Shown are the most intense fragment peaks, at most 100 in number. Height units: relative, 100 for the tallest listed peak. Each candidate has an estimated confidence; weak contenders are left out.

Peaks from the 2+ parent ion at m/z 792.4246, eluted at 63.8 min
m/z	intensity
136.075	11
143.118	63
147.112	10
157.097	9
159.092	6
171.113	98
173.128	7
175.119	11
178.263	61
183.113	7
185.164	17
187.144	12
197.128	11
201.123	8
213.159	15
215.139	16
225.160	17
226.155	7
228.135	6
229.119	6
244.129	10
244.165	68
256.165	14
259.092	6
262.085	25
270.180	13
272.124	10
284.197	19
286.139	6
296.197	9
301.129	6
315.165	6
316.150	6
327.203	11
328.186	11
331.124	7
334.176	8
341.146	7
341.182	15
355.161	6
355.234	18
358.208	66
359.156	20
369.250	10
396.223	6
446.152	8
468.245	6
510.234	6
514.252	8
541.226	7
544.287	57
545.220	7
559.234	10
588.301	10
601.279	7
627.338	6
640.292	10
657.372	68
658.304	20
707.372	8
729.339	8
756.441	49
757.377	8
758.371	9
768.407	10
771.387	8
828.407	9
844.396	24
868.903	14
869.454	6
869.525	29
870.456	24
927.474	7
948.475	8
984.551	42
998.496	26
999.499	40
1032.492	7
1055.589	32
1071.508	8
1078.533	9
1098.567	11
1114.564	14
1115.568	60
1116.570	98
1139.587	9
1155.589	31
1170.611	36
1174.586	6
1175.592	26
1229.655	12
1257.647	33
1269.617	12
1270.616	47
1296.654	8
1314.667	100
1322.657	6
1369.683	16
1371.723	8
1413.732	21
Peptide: VAVGSDADLVIWNPK 99%
Chemical formula: C72H114N18O22 | Theoretical neutral mass: 1582.8355 Da | Error: -0.5 ppm | Explained intensity: 50% | Backbone bonds with an ion: 13 of 14 | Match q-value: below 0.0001 | Precursor neutral mass: 1582.835 Da | Order taken from the database: V1-A2
Ions assigned: 143.118 = a2; 147.112 = y1; 157.097 = VG internal; 159.092 = W immonium; 171.113 = b2; 185.164 = LV-CO internal; 201.123 = DL-CO internal; 213.159 = LV internal; 226.155 = y2-H2O; 228.135 = AVG internal; 229.119 = DL internal; 244.129 = VGS internal; 244.165 = y2; 270.180 = b3; 301.129 = WN internal; 315.165 = AVGS internal; 327.203 = b4; 328.186 = DLV internal; 331.124 = GSDA internal; 341.182 = y3-NH3; 358.208 = y3; 359.156 = VGSD internal; 396.223 = b5-H2O; 544.287 = y4; 657.372 = y5; 707.372 = y13^2; 756.441 = y6; 828.407 = b9; 869.525 = y7; 927.474 = b10; 984.551 = y8; 1055.589 = y9; 1170.611 = y10; 1257.647 = y11; 1296.654 = y12-H2O; 1314.667 = y12; 1413.732 = y13
Likely co-fragmented peptide: LTVDGVETYMVVTR [z=2] - 175.119 = y1; 215.139 = b2; 768.407 = y6; 869.454 = y7; 998.496 = y8; 1269.617 = y11

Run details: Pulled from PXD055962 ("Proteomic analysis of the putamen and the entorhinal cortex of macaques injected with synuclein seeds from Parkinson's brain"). The sample: organism: Papio (baboon). Enzyme: trypsin. The instrument was Orbitrap Fusion Lumos, and the fragmentation method was HCD.